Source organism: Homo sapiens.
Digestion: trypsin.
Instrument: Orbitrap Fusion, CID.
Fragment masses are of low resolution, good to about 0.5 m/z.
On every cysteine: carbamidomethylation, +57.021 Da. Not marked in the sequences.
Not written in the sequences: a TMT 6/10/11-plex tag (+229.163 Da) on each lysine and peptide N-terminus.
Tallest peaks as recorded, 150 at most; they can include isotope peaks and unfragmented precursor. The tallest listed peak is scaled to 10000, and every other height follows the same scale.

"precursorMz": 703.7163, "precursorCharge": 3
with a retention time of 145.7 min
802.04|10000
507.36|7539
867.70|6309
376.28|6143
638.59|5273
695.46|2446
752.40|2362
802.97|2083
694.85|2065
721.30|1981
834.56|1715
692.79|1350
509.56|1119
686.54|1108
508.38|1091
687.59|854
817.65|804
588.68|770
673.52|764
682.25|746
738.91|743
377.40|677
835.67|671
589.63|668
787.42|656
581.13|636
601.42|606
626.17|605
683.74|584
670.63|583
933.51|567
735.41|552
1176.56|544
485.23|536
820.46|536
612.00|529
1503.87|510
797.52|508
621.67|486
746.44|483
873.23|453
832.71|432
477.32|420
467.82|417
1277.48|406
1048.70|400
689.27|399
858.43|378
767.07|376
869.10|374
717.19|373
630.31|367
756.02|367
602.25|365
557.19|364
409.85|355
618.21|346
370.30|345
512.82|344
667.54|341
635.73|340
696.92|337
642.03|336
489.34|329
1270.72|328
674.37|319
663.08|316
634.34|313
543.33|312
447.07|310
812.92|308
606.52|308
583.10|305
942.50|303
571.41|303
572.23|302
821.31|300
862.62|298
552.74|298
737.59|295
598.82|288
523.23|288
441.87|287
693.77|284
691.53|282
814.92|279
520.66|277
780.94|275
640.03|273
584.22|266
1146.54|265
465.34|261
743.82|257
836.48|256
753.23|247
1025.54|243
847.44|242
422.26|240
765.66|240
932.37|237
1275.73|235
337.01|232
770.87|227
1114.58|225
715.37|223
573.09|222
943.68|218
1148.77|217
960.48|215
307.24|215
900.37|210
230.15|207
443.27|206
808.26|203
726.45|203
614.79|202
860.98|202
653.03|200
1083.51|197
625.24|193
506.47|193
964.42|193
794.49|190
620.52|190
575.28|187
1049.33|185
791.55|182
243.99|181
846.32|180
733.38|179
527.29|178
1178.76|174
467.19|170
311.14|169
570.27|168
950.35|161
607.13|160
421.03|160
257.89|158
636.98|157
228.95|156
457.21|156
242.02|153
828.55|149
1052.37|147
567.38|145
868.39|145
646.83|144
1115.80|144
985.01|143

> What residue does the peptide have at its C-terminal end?
Lysine, symbol K.

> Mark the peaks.
376.28: y1 +K, 507.36: y2 +M, 606.52: y3 +V, 721.30: y4 +D, 834.56: y5 +I, 1048.70: y7 +DV, 689.27: b5, 820.46: b6 +M, 1275.73: b10, 638.59: b10++, 694.85: b11++ +I, 1503.87: b12 +D, 752.40: b12++, 802.04: b13++ +V, 867.70: b14++ +M, 817.65: y5-NH3, 377.40: y1 M+1, 508.38: y2 M+1, 821.31: b6 M+1, 835.67: y5 M+1

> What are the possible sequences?
GSSVEMLQDVIDVMK
Conf.: confident
Other contenders: nothing close